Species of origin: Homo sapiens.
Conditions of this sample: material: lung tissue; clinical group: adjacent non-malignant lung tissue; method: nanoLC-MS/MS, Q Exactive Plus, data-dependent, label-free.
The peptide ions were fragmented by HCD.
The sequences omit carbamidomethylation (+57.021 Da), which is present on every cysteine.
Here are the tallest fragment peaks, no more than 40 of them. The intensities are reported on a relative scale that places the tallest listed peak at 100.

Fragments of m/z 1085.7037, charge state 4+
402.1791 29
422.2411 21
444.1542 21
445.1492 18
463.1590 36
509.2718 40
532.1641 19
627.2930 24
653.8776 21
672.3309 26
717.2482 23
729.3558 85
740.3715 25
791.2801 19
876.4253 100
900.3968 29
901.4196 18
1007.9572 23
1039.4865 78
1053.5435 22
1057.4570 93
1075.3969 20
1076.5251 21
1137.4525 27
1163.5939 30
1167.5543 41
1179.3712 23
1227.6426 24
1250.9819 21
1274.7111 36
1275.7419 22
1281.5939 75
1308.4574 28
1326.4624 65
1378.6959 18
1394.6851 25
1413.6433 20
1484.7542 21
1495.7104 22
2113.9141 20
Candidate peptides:
1) SGSCAPCADGTDFPQLCQLCPGCGCSTLNQYFGYSGAFK via the M+1 peak (strong)
Modifications: only the fixed ones; Formula: C182H268N50O62S6; Theoretical neutral mass: 4337.7679 Da; Protein match: Serotransferrin (TF, P02787); Order not fixed by the main ion series: S1-A5, P6-A8, D9-F13, P14-L19, P21-C23, G24-S26, G36-K39
Peaks accounted for: y4 422.2411 | y5 +S 509.2718 | y6 +Y 672.3309 | y7 +G 729.3558 | y8 +F 876.4253 | y9 +Y 1039.4865 | y10 +Q 1167.5543 | y11 +N 1281.5939 | y12 +L 1394.6851 | y13 +T 1495.7104 | y16++ +GCS 900.3968 | y19 +PGC 2113.9141 | y19++ 1057.4570 | y20++ +C 1137.4525 | b5 463.1590 | b8 +PCA 791.2801 | b13 1326.4624 | b5-H2O 445.1492 | b13-H2O 1308.4574 | int QLC 402.1791 | int PCAD 444.1542 | int PGCGC 532.1641 | int PQLCQ 627.2930 | int PQLCQL 740.3715